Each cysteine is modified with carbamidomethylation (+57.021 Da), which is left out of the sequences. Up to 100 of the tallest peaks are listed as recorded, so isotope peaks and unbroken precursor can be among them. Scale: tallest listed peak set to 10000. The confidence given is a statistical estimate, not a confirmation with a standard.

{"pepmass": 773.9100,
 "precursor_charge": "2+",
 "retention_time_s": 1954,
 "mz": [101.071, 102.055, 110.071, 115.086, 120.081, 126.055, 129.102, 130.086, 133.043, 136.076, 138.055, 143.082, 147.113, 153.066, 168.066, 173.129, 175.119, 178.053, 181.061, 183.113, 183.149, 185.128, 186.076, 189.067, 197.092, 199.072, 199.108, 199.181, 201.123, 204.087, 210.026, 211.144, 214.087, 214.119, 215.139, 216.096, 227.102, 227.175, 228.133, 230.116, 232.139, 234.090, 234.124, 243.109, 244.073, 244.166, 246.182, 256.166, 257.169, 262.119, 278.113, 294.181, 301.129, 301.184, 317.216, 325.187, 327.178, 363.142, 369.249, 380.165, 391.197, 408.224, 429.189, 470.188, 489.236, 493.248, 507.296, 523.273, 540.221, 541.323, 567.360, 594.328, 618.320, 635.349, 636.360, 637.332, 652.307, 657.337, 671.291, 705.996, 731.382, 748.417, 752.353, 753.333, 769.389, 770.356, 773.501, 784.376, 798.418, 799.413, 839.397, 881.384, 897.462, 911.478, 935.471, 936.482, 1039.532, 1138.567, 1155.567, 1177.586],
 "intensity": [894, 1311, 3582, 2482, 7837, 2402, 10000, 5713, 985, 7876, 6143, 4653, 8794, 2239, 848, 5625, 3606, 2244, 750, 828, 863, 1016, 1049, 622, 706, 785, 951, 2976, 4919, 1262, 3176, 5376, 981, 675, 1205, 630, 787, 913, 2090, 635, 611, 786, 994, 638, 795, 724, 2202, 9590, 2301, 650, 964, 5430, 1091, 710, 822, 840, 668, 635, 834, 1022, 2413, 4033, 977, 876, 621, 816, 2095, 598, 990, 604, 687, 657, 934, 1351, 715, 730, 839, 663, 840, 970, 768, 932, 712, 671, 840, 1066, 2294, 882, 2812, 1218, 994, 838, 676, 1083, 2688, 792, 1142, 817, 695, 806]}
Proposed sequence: AALLNQHYQVNFK via the M+1 peak
Match confidence: very likely, 90%
Formula: C71H108N20O19
Share of listed intensity explained: 56%
Backbone bonds with an ion: 10 of 12
Protein match: Bifunctional glutamate/proline--tRNA ligase (EPRS1, P07814)
Residues: 217-229
Species: Homo sapiens
Neutral mass: 1545.805 Da (M+1 peak)
Stretches of unproven order: N5-Q6
Interpreted peaks: {"101.071": "imm. Q", "110.071": "imm. H", "115.086": "a2+", "120.081": "imm. F", "129.102": "y1-H2O+", "130.086": "y1-NH3+", "136.076": "imm. Y", "143.082": "b2+", "147.113": "y1+", "185.128": "AL internal", "199.181": "LL-CO internal", "214.119": "VN internal", "227.175": "LL internal", "228.133": "LN internal", "234.124": "NF-CO internal", "243.109": "NQ internal", "256.166": "b3+", "257.169": "b3+ 13C", "262.119": "NF internal", "294.181": "y2+", "301.129": "HY internal", "369.249": "b4+", "380.165": "NQH internal", "391.197": "y3-NH3+", "408.224": "y3+", "429.189": "QHY internal", "507.296": "y4+", "594.328": "b6-NH3+", "618.320": "y5-NH3+", "635.349": "y5+", "731.382": "b7-NH3+", "748.417": "b7+", "798.418": "y6+", "911.478": "b8+", "935.471": "y7+", "936.482": "y7+ 13C", "1039.532": "b9+", "1177.586": "y9+"}

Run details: The sample was prepared from Homo sapiens. Sample details: material: ejaculated spermatozoa. Protease used: trypsin. The fragmentation method was HCD.